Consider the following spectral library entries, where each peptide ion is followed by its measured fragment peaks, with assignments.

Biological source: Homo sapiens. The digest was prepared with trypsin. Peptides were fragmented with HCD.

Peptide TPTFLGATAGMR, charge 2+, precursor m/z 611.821
BEGIN PEAKS
104.054 = 7 <imm M>
110.072 = 15
113.072 = 5
120.082 = 34 <imm F>
129.103 = 10
136.076 = 7
141.067 = 5
143.119 = 10
147.114 = 6
158.093 = 13 <y1-NH3>
169.135 = 8
171.114 = 39 <a2>
175.120 = 30 <y1>
180.103 = 7
181.097 = 13 <b2-H2O>
183.150 = 23
185.166 = 11
186.088 = 7
197.130 = 6
199.109 = 32 <b2>
199.182 = 7
201.125 = 5
211.145 = 12
212.104 = 9
213.161 = 5
215.140 = 25
217.143 = 6
219.150 = 14
221.130 = 21 <int(TF-CO)>
233.166 = 6
238.120 = 6
243.135 = 21
249.125 = 13 <int(TF)>
272.174 = 5
274.189 = 25
282.147 = 14 <b3-H2O>
300.157 = 9 <b3>
328.168 = 11
346.183 = 9
363.180 = 5 <y3>
419.232 = 7 <a4>
429.216 = 10 <b4-H2O>
434.220 = 6 <y4>
447.226 = 12 <b4>
459.264 = 5 <int(PTFL)>
535.269 = 11 <y5>
561.298 = 9 <y11 2+>
582.254 = 13
606.306 = 14 <y6>
627.791 = 16
632.781 = 5
633.337 = 6
663.328 = 100 <y7>
685.302 = 13
776.412 = 61 <y8>
878.475 = 5
879.479 = 7
923.482 = 37 <y9>
978.551 = 7
979.553 = 9
1024.530 = 31 <y10>
1033.477 = 6
1034.496 = 5
1163.507 = 6
END PEAKS
ID confidence: almost certain

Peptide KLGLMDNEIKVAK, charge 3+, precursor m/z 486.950
BEGIN PEAKS
129.102 = 100 <y1-H2O>
130.086 = 21 <y1-NH3>
143.118 = 16 <int(LG-CO)>
147.113 = 26 <y1>
155.118 = 5
169.134 = 4
171.113 = 9 <int(LG)>
175.119 = 4
185.056 = 4
197.165 = 15
200.140 = 7 <y2-H2O>
218.150 = 23 <y2>
224.176 = 5 <b2-H2O>
225.160 = 4 <b2-NH3>
226.082 = 3 <int(NE-H2O)>
229.640 = 5
230.077 = 4 <int(DN)>
242.186 = 10 <b2>
244.093 = 5 <int(NE)>
247.075 = 5 <int(MD)>
260.197 = 4
282.181 = 4 <b3-NH3>
284.197 = 7 <int(LGL)>
299.208 = 7 <b3>
312.156 = 5
317.218 = 24 <y3>
327.203 = 6
335.218 = 3 <y6-H2O 2+>
341.255 = 4 <int(IKV)>
357.177 = 5 <int(NEI)>
359.119 = 7 <int(DNE)>
361.222 = 3
367.271 = 4
384.297 = 4 <a4>
395.266 = 5 <b4-NH3>
401.245 = 3 <y7 2+>
412.292 = 13 <b4>
427.303 = 7 <y4-H2O>
445.314 = 19 <y4>
458.273 = 24
468.249 = 3
472.205 = 4 <int(DNEI)>
490.161 = 4 <int(MDNE)>
524.278 = 6 <y9 2+>
543.334 = 5 <b5>
558.398 = 17 <y5>
571.357 = 3
609.334 = 3 <y11 2+>
609.833 = 4 <y11 2+ isotope>
641.336 = 3 <b6-NH3>
658.361 = 7 <b6>
669.430 = 4 <y6-H2O>
687.440 = 6 <y6>
699.368 = 4
755.376 = 4 <b7-NH3>
772.407 = 4 <b7>
801.485 = 7 <y7>
884.422 = 4 <b8-NH3>
899.485 = 4 <y8-NH3>
901.446 = 8 <b8>
916.510 = 13 <y8>
1014.530 = 4 <b9>
1031.543 = 3
1047.552 = 7 <y9>
END PEAKS
ID confidence: almost certain

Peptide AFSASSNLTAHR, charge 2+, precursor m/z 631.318
BEGIN PEAKS
101.072 = 4
110.072 = 89 <imm H>
120.081 = 47 <imm F>
129.066 = 6
129.102 = 7
131.082 = 4 <int(SA-CO)>
147.113 = 3
159.077 = 7 <int(SA)>
175.119 = 30 <y1>
189.086 = 3
191.118 = 89 <a2>
210.161 = 42
210.173 = 20
212.103 = 5
219.113 = 44 <b2>
240.098 = 18
247.130 = 4
275.126 = 13
288.134 = 32 <b3-H2O>
304.276 = 10
306.145 = 18 <b3>
312.178 = 16 <y2>
316.129 = 4
341.144 = 4
359.172 = 15 <b4-H2O>
383.216 = 23 <y3>
394.174 = 4
402.246 = 6
409.044 = 3
415.194 = 3
443.231 = 6 <y8 2+>
454.202 = 4
471.215 = 3
478.750 = 22 <y9 2+>
484.264 = 32 <y4>
513.262 = 7 <y10-H2O 2+>
520.254 = 4
522.264 = 42 <y10 2+>
553.256 = 5
562.269 = 5
595.799 = 18 <y11 2+>
597.346 = 18 <y5>
621.306 = 3
622.316 = 22 <parent-H2O 2+>
622.814 = 24 <parent-H2O 2+ isotope>
625.333 = 3
627.333 = 7
641.274 = 4
662.308 = 5
663.636 = 4
690.304 = 4
711.391 = 23 <y6>
798.424 = 44 <y7>
801.417 = 4
885.361 = 5
885.454 = 93 <y8>
907.458 = 5
956.492 = 31 <y9>
1011.447 = 4
1025.514 = 4 <y10-H2O>
1043.522 = 100 <y10>
1064.482 = 3
1107.134 = 4
1280.306 = 4
END PEAKS
ID confidence: almost certain